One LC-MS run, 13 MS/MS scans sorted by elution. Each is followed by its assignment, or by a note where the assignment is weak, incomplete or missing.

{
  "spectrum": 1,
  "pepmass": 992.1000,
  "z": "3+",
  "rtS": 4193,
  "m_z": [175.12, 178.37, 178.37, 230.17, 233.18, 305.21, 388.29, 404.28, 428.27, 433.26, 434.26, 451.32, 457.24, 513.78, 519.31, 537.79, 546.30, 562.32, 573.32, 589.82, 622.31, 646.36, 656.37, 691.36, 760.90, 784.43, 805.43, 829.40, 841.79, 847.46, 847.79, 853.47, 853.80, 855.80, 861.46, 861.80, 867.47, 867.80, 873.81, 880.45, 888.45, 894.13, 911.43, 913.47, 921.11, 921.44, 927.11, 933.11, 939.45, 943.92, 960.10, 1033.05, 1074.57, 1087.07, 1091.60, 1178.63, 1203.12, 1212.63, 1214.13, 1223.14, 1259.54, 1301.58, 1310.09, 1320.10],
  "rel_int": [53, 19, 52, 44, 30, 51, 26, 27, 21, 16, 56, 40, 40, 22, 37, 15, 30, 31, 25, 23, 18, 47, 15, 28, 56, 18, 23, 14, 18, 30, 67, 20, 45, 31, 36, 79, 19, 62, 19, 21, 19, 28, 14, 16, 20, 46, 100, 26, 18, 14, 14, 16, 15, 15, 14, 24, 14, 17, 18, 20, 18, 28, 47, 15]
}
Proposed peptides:
1. [+304.2071]-VDHGAEIITQS[+79.9663]PS[+79.9663]RSS[+79.9663]VAS[+79.9663]PRR: 0.20
2. [+304.2071]-VDHGAEIITQS[+79.9663]PS[+79.9663]RS[+79.9663]SVAS[+79.9663]PRR: 0.15
3. [+304.2071]-VDHGAEIIT[+79.9663]QS[+79.9663]PSRSS[+79.9663]VAS[+79.9663]PRR: 0.10
4. [+304.2071]-VDHGAEIITQS[+79.9663]PSRS[+79.9663]S[+79.9663]VAS[+79.9663]PRR: 0.10
5. something unlisted: 0.45
These differ only in where the modification sits.
Annotation under the best match: y13 2+ 867.80 | y1 175.12 | cleaved tag 305.21 | y8-H3PO4 921.44 | b6 2+ 457.24 | b2 519.31 | b1 404.28 | b7 2+ 513.78 | y3 428.27 | b5 784.43 | b6 913.47 | b3 656.37

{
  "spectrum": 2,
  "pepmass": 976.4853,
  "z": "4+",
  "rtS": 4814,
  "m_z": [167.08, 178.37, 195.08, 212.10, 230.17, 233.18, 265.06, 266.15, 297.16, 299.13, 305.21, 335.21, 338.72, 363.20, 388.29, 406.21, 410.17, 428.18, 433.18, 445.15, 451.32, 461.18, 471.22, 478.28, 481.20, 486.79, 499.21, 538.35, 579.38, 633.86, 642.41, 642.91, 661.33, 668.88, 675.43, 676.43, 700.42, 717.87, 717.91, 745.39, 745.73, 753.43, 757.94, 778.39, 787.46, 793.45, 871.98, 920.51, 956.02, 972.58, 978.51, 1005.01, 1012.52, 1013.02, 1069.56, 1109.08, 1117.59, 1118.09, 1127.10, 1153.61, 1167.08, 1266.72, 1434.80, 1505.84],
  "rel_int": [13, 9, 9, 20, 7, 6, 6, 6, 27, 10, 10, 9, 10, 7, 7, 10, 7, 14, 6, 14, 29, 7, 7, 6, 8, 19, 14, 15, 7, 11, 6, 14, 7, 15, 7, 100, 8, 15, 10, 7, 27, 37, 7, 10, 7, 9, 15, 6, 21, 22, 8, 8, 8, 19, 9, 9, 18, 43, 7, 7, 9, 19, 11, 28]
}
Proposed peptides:
1. [+304.2071]-AAEEK[+304.2071]EPAAPAS[+79.9663]PAPS[+79.9663]PVPSPT[+79.9663]PAQPQK[+304.2071]: 0.50
2. [+304.2071]-AAEEK[+304.2071]EPAAPAS[+79.9663]PAPS[+79.9663]PVPS[+79.9663]PTPAQPQK[+304.2071]: 0.40
These differ only in where the modification sits.
Annotation under the best match: y3 676.43 | b9 2+ 753.43 | y1 451.32 | b9 1505.84 | int PAQ 297.16 | y6 972.58 | b14-H3PO4 2+ 956.02 | y6 2+ 486.79 | b6 1266.72 | y10-H3PO4 2+ 668.88 | b12-H3PO4 2+ 871.98 | y10 2+ 717.87 | b8 1434.80 | b6 2+ 633.86 | cleaved tag 305.21 | b8 2+ 717.91 | y3 2+ 338.72 | b14 2+ 1005.01 | y4-NH3 787.46 | y2 579.38 | int PS[+79.9663]PV 461.18 | b13-H3PO4 2+ 920.51 | int PAP 266.15 | int S[+79.9663]P 265.06 | y6-NH3 2+ 478.28

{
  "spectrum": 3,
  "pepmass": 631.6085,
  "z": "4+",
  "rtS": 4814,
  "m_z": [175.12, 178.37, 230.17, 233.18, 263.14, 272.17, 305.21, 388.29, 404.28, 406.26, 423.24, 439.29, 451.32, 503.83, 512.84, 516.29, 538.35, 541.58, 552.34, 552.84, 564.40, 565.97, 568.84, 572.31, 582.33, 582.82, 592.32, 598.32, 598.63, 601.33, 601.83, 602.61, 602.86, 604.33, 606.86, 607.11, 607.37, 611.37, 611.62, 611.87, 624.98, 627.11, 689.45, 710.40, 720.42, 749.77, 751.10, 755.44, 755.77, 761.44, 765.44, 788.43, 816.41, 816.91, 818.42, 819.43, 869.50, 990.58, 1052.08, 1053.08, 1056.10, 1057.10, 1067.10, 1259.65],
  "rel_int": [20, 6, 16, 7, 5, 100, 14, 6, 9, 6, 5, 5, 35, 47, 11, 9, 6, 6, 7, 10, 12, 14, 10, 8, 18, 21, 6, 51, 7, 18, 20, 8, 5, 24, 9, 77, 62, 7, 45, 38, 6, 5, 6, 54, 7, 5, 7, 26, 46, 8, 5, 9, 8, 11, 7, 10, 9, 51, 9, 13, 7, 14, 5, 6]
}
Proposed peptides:
1. [+304.2071]-VTK[+304.2071]S[+79.9663]PGETSK[+304.2071]PRPF: 0.90
2. [+304.2071]-VT[+79.9663]K[+304.2071]SPGETSK[+304.2071]PRPF: 0.10
These differ only in where the modification sits.
PTMs: a TMTpro tag on the N-terminus, a TMTpro tag on K3, phosphorylation on S4 and a TMTpro tag on K10
Cleavage: one end was not made by the enzyme
Annotation under the best match: precursor-H3PO4 4+ 607.11 | precursor-H3PO4 4+ isotope 607.37 | y10 2+ 710.40 | b4-H3PO4 2+ 503.83 | cleaved tag 305.21 | b11 2+ 1053.08 | y7 2+ 568.84 | b1 404.28 | y4 516.29 | precursor-H2O 4+ 627.11 | y2 263.14

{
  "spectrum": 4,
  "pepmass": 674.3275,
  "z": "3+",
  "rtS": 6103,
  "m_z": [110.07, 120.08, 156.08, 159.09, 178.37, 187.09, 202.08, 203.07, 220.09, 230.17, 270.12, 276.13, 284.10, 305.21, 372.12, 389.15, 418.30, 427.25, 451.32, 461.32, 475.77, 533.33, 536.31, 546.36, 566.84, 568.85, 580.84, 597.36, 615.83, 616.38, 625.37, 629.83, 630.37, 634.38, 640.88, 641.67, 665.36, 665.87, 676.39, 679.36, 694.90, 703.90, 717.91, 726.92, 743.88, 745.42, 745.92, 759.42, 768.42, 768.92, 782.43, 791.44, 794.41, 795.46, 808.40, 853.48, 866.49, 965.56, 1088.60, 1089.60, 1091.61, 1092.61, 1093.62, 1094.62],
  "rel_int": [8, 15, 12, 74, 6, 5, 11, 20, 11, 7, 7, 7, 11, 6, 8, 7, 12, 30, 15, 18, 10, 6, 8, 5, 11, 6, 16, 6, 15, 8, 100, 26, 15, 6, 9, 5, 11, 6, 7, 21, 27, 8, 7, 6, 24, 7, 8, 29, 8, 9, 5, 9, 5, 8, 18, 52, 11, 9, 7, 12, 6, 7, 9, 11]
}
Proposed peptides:
1. [+304.2071]-RPPES[+79.9663]PPIVEEWNS: 0.99
PTMs: a TMTpro tag on the N-terminus and phosphorylation on S5
Cleavage: one end was not made by the enzyme
Annotation: immonium W 159.09 | b5-H3PO4 853.48 | b5-H3PO4 2+ 427.25 | b11-H3PO4 2+ 759.42 | b10-H3PO4 2+ 694.90 | b8 2+ 629.83 | b10 2+ 743.88 | b9 2+ 679.36 | y2-NH3 203.07 | b11 2+ 808.40 | b1 461.32 | b8-H3PO4 2+ 580.84 | b9-H3PO4 2+ 630.37 | y2-H2O 202.08 | y2 220.09 | b6-H3PO4 2+ 475.77 | int PPIVE 536.31 | y3-NH3 389.15 | cleaved tag 305.21 | precursor-H3PO4 3+ 641.67

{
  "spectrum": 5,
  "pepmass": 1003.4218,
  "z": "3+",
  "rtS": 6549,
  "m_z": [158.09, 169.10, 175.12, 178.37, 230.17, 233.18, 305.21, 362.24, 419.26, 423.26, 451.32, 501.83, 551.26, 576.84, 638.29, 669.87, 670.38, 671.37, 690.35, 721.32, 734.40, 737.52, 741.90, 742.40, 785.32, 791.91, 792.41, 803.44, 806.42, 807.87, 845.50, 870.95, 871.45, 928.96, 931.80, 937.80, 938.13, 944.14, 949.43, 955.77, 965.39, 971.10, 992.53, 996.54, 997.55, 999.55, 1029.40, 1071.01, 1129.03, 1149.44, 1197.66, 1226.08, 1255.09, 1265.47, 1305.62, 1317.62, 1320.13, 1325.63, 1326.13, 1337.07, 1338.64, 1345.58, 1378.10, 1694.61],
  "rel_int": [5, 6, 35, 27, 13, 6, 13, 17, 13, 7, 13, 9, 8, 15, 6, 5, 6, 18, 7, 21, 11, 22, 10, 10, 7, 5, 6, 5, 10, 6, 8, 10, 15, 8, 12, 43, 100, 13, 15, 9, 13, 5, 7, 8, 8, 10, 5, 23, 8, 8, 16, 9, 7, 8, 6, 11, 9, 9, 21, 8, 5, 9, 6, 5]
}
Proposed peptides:
1. [+304.2071]-NWK[+304.2071]DWEDDS[+79.9663]DEDM[+15.9949]SNFDR: 0.90
PTMs: a TMTpro tag on the N-terminus, a TMTpro tag on K3, phosphorylation on S9 and oxidation on M13
Cleavage: one end was not made by the enzyme
Annotation: y1 175.12 | y6-CH4SO 721.32 | b4 2+ 576.84 | cleaved tag 305.21 | y8-CH4SO 965.39 | b1 419.26 | b6 2+ 734.40 | y4 551.26 | y6 785.32 | y5 638.29 | b7 2+ isotope 792.41 | b5 2+ isotope 670.38 | b7 2+ 791.91 | y8 1029.40 | y1-NH3 158.09 | b5 2+ 669.87

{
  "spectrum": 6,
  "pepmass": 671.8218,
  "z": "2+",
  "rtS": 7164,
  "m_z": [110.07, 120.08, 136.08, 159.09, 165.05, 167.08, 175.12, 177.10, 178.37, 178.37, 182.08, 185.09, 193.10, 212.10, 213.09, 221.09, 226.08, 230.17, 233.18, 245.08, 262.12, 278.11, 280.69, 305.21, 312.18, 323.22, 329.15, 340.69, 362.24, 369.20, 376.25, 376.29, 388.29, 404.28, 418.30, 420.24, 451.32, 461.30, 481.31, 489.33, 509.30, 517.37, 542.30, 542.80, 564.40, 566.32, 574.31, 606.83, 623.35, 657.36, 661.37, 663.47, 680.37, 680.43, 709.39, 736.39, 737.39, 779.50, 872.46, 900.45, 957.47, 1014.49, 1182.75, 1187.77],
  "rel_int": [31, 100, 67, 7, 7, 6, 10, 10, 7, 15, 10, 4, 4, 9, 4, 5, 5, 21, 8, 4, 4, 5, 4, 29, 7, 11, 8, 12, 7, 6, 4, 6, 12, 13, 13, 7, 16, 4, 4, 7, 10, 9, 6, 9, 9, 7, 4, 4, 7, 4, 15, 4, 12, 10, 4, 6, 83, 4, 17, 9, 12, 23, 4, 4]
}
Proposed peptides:
1. [+304.2071]-GFGGGGYGGFY: 0.99
PTMs: a TMTpro tag on the N-terminus
Cleavage: one end was not made by the enzyme
Annotation: immonium F 120.08 | b6 737.39 | immonium Y 136.08 | cleaved tag 305.21 | b9 1014.49 | a7 872.46 | b5 680.37 | b8 957.47 | y1 182.08 | b2 509.30 | b7 900.45 | y2 329.15 | b1 362.24 | b4 623.35 | b3 566.32 | int GGY 278.11 | int GY 221.09 | a6 709.39 | a2 481.31 | int GY-CO 193.10 | int FGG 262.12

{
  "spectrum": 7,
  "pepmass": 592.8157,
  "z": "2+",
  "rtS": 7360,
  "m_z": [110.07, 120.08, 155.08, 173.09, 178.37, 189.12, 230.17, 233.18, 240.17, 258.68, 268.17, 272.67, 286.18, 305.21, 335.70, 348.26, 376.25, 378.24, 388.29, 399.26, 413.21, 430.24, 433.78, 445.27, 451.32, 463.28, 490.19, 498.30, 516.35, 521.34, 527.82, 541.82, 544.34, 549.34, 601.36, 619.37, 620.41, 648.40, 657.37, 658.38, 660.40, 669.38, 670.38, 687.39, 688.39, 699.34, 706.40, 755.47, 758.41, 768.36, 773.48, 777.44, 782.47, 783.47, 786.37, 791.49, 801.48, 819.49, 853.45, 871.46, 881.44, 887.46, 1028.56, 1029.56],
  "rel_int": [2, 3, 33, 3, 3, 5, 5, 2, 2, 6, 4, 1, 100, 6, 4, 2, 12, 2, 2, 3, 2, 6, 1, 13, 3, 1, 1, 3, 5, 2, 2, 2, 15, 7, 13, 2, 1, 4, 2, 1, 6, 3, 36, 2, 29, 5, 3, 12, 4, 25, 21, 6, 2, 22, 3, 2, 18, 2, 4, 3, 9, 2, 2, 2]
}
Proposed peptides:
1. [+304.2071]-AS[+79.9663]VGSLPGL: 0.99
PTMs: a TMTpro tag on the N-terminus and phosphorylation on S2
Cleavage: one end was not made by the enzyme
Annotation: y3 286.18 | int PG 155.08 | b5-H3PO4 688.39 | b5-H2O 768.36 | b6-H3PO4 801.48 | b3-H3PO4 544.34 | b4-H3PO4 601.36 | b2-H3PO4 445.27 | b1 376.25 | b6-H2O 881.44 | cleaved tag 305.21 | y2 189.12 | b4 699.34 | y3-H2O 268.17 | y4 399.26 | b5 786.37 | a1 348.26

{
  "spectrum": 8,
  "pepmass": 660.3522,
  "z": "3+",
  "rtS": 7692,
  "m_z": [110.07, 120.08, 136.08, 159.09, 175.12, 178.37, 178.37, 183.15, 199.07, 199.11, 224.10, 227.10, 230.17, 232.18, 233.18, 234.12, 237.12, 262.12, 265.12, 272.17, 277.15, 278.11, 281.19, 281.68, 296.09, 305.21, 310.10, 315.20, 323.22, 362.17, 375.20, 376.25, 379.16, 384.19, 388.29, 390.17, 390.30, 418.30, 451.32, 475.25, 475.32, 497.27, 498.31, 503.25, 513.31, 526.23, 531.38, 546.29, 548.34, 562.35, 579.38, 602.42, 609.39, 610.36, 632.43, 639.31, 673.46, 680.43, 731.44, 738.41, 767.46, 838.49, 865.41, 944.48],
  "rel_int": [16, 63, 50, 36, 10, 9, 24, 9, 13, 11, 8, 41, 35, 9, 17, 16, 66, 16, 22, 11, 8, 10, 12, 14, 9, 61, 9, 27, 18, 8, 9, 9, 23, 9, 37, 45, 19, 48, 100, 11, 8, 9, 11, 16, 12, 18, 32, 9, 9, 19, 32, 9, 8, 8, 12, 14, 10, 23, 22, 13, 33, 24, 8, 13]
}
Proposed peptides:
1. TYNFLPEYLASTQK[+304.2071]: 0.99
PTMs: a TMTpro tag on K14
Annotation: y1 451.32 | a2 237.12 | immonium F 120.08 | cleaved tag 305.21 | immonium Y 136.08 | int PEY 390.17 | y4 767.46 | y2 579.38 | y5 838.49 | b3 379.16 | y3 680.43 | b2 265.12 | y2-NH3 562.35 | b4 526.23 | int LPEY 503.25 | y2-NH3 2+ 281.68 | b5 639.31 | int NFL 375.20 | b7 865.41

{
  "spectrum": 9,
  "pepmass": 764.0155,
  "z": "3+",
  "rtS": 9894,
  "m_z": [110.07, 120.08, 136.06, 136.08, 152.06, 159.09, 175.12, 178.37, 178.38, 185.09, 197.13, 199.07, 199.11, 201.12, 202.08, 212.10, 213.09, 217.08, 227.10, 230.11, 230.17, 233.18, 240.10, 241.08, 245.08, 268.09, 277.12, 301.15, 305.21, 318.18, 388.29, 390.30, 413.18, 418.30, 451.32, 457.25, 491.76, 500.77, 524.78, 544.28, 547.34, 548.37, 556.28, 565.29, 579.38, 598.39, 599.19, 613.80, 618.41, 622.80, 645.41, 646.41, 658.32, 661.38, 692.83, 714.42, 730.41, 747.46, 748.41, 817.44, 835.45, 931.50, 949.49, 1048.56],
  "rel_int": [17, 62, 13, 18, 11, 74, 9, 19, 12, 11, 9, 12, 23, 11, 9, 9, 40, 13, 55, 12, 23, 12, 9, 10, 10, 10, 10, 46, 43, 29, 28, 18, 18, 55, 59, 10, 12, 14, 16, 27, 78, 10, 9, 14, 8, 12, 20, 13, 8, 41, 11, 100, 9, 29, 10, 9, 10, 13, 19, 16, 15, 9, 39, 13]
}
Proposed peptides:
1. [+304.2071]-LEVTS[+79.9663]DSEDASEVPEWL: 0.50
2. [+304.2071]-LEVTSDS[+79.9663]EDASEVPEWL: 0.30
3. something unlisted: 0.20
These differ only in where the modification sits.
Annotation under the best match: b3 646.41 | b2 547.34 | immonium W 159.09 | b1 418.30 | cleaved tag 305.21 | y2 318.18 | y4 544.28 | int PEW 413.18 | a1 390.30 | b4 747.46 | a3 618.41

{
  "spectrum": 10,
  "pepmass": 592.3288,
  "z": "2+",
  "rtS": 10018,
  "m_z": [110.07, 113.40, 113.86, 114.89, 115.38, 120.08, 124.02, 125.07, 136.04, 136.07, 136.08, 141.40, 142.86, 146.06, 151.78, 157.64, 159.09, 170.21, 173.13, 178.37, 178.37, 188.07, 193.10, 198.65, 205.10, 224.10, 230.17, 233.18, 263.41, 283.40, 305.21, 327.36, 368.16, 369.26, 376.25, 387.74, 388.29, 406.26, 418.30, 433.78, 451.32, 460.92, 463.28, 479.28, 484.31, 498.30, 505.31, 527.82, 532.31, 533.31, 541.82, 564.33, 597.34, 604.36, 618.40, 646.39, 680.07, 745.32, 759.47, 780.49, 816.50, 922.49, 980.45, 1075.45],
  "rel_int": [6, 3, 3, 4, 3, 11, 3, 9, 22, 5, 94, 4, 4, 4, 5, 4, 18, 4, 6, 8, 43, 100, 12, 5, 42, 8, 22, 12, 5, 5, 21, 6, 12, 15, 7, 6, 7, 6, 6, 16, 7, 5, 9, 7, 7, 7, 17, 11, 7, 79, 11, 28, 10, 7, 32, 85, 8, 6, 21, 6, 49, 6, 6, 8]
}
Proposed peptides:
1. [+304.2071]-PMILGYW: 0.95
PTMs: a TMTpro tag on the N-terminus
Cleavage: one end was not made by the enzyme
Annotation: immonium Y 136.08 | b3 646.39 | b2 533.31 | b5 816.50 | y1 205.10 | a3 618.40 | b4 759.47 | cleaved tag 305.21 | immonium W 159.09 | a2 505.31 | y2 368.16

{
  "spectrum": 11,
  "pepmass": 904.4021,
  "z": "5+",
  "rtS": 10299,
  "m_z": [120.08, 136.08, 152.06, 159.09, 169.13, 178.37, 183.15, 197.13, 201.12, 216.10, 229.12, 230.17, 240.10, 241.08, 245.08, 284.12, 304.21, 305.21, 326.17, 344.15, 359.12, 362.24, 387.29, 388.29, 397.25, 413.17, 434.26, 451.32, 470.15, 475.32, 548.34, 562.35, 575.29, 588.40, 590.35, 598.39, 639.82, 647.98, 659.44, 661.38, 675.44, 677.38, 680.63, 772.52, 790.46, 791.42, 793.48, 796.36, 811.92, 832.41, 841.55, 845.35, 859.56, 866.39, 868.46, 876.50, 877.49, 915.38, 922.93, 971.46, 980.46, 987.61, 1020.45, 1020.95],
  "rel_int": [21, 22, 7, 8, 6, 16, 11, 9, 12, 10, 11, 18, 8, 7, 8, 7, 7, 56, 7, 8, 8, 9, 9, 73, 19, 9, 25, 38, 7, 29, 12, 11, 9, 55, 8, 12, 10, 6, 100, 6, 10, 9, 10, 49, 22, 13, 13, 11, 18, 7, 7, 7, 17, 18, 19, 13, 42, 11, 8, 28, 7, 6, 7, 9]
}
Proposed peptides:
1. [+304.2071]-GLLALSQQDDLMDLTSNYPLS[+79.9663]AS[+79.9663]EDEGDS[+79.9663]DGERK[+304.2071]: 0.30
2. [+304.2071]-GLLALSQQDDLMDLTS[+79.9663]NYPLSAS[+79.9663]EDEGDS[+79.9663]DGERK[+304.2071]: 0.25
3. [+304.2071]-GLLALSQQDDLMDLT[+79.9663]SNYPLSAS[+79.9663]EDEGDS[+79.9663]DGERK[+304.2071]: 0.15
4. [+304.2071]-GLLALSQQDDLMDLTSNY[+79.9663]PLSAS[+79.9663]EDEGDS[+79.9663]DGERK[+304.2071]: 0.10
5. something unlisted: 0.20
These differ only in where the modification sits.
Annotation under the best match: b4 659.44 | cleaved tag 305.21 | b3 588.40 | b5 772.52 | y1 451.32 | b2 475.32 | immonium Y 136.08 | y4 2+ 397.25 | b6 859.56 | y4 793.48 | y9-H3PO4 2+ 639.82 | y8-H3PO4 2+ 575.29 | b1 362.24 | int DDL 344.15 | int QDD 359.12 | b6-H2O 841.55 | y12-H3PO4 2+ 845.35 | y2 2+ 304.21 | b7 987.61

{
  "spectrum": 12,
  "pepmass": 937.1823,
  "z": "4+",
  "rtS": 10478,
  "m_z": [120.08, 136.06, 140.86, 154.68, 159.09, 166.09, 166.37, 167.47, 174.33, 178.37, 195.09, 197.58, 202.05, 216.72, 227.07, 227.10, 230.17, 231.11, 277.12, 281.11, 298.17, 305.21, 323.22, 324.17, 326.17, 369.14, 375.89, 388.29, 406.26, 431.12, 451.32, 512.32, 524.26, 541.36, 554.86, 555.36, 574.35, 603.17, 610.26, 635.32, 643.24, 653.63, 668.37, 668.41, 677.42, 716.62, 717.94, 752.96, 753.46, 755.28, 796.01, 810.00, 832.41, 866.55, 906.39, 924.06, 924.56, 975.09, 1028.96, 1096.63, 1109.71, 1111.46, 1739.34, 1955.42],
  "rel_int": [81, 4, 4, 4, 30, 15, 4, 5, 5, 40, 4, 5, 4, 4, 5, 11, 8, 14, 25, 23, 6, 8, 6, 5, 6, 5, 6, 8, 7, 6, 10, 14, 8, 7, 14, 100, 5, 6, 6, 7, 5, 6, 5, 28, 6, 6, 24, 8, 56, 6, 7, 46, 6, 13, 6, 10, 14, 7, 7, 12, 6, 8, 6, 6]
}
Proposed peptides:
1. [+304.2071]-TASIK[+304.2071]PEVALLDTQDMENMS[+79.9663]DDDGWEF: 0.55
2. [+304.2071]-TASIK[+304.2071]PEVALLDT[+79.9663]QDMENMSDDDGWEF: 0.35
These differ only in where the modification sits.
Annotation under the best match: b5 2+ 555.36 | immonium F 120.08 | b9 2+ 753.46 | b10 2+ 810.00 | immonium W 159.09 | b7 2+ 668.41 | y2-H2O 277.12 | b8 2+ 717.94 | y1 166.09 | b12 2+ isotope 924.56 | b11 2+ 866.55 | int PE 227.10 | b12 2+ 924.06 | cleaved tag 305.21 | b1 406.26 | b4 677.42 | b5 1109.71 | int PEV 326.17

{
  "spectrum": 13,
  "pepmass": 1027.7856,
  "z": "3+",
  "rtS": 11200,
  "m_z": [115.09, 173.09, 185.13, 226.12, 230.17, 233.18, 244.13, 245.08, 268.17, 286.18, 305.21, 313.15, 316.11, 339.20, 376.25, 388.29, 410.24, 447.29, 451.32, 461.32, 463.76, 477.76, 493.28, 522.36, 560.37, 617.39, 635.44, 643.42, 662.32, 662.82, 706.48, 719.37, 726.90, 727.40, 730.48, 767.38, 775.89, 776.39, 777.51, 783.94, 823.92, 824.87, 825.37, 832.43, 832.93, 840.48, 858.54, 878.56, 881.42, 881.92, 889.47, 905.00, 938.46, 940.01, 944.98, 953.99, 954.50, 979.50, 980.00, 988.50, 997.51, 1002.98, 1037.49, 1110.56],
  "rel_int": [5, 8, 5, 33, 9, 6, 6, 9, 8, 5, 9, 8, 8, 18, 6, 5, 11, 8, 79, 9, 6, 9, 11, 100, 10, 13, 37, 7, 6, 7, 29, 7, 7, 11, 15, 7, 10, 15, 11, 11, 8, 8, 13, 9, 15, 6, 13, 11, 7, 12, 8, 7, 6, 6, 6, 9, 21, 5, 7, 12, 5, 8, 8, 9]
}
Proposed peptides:
1. [+304.2071]-AALGLQDSDDEDAAVDIDEQIES[+79.9663]MF: 0.50
2. [+304.2071]-AALGLQDS[+79.9663]DDEDAAVDIDEQIESMF: 0.35
3. something unlisted: 0.15
These differ only in where the modification sits.
Annotation under the best match: b5 730.48 | b4 617.39 | b6 858.54 | b3 560.37 | cleaved tag 305.21 | b2 447.29 | b1 376.25

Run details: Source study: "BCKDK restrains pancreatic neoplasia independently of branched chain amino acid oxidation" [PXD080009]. The sample originates from Mus musculus. Conditions of this sample: material: pancreas tissue; extract: phosphopeptide enrichment (Fe-NTA). Cleavage enzyme: trypsin. Tandem mass spectra were obtained on Orbitrap Fusion Lumos by means of HCD fragmentation.